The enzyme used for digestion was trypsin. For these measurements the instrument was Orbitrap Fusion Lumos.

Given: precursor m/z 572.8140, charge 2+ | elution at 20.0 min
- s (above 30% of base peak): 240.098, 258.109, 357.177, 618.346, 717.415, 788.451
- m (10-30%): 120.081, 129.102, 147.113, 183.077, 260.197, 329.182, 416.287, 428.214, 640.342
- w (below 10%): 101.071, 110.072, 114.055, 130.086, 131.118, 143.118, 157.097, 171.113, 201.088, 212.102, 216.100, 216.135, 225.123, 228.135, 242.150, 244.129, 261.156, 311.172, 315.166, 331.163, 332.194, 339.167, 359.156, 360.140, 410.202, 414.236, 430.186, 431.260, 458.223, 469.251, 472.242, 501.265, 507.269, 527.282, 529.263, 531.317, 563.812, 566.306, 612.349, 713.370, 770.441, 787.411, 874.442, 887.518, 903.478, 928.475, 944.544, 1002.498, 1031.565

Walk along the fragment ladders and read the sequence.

The precursor ion at m/z 572.8140 carries charge 2+, so its neutral mass is 1143.613 Da.

y series from the C-terminal end, starting value H2O + H+ (19.018):
y1 147.113: +128.095 = K
y2 260.197: +113.084 = L/I
y? 416.287: +156.090 = a gap consistent with R, or G + V
y? 531.317: +115.030 = D
y? 618.346: +87.029 = S
y? 717.415: +99.069 = V
y? 788.451: +71.036 = A
y? 887.518: +99.067 = V
y? 944.544: +57.026 = G
y? 1031.565: +87.021 = S
Delta mass, final y ion to intact peptide (MH+): 113.06 = A with the terminal +42.01

The b ladder begins at 1.007 (a proton) and is read from the N-terminus:
b1 114.055: +113.048 = A with the terminal +42.01
b2 201.088: +87.033 = S
b3 258.109: +57.021 = G
b4 357.177: +99.068 = V
b5 428.214: +71.037 = A
b6 527.282: +99.068 = V

Combined: (ac)-ASGVAVSD[156.090 Da]LK. These steps give only the mass of each gap. Mass does not tell L from I, so L stands for either.

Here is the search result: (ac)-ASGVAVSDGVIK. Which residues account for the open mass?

- GV: calculated 156.090, observed 156.090
Calculated mass 1143.614 Da; observed 1143.613 Da.

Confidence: 99%
Fragment assignments: y1 +K at 147.113, y2 +I at 260.197, y4 +GV at 416.287, y5 +D at 531.317, y6 +S at 618.346, y7 +V at 717.415, y8 +A at 788.451, y9 +V at 887.518, y10 +G at 944.544, y11 +S at 1031.565, b1 +(ac)-A at 114.055, b2 +S at 201.088, b3 +G at 258.109, b4 +V at 357.177, b5 +A at 428.214, b6 +V at 527.282, y1-H2O at 129.102, y1-NH3 at 130.086, y8-H2O at 770.441, b2-H2O at 183.077, b3-H2O at 240.098, b4-H2O at 339.167, b5-H2O at 410.202, a4 at 329.182, precursor-H2O^2 at 563.812, int. VA-CO at 143.118, int. GV at 157.097, int. VA at 171.113, int. GVA at 228.135, int. SGV at 244.129, int. SGVA at 315.166, int. VSDG at 359.156
Probable second peptide in the scan: GRLPSEFSQFPHGQK (3+), giving y3 at 332.194, y4 at 469.251, y5 at 566.306, b6 at 640.342, y6 at 713.370, b7 at 787.411, b8 at 874.442, b9 at 1002.498